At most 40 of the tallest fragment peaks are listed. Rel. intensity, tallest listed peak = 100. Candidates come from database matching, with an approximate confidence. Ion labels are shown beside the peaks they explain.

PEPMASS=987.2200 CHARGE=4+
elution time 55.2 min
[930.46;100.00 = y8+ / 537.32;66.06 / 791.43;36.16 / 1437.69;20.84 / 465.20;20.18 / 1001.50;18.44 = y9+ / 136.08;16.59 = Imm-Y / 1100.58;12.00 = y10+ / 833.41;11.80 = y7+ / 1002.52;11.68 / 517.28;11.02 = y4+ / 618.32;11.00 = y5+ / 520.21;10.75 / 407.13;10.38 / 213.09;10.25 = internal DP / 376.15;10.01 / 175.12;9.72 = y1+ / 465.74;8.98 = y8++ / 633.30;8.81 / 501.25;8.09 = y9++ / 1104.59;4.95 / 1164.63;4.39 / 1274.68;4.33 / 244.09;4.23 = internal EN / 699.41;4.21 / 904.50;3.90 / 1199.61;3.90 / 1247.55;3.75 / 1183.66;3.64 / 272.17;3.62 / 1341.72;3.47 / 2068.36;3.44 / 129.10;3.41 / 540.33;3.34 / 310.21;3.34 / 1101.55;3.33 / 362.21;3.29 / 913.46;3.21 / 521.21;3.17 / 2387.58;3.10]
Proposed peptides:
1) AYGNC(cam)VTVC(cam)NMENLDPLGIHTGESIVVAPSQTLNDR selected as M+1 (0.35)
2) AYGNC(cam)VTVC(cam)NMEN(deam)LDPLGIHTGESIVVAPSQTLNDR (0.05)
3) AYGNC(cam)VTVC(cam)N(deam)MENLDPLGIHTGESIVVAPSQTLNDR (0.05)
4) AYGN(deam)C(cam)VTVC(cam)NMENLDPLGIHTGESIVVAPSQTLNDR (0.05)
Neutral mass: 3944.851 Da (M+1 peak)

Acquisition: Species sampled: Homo sapiens. Fragmentation type: HCD.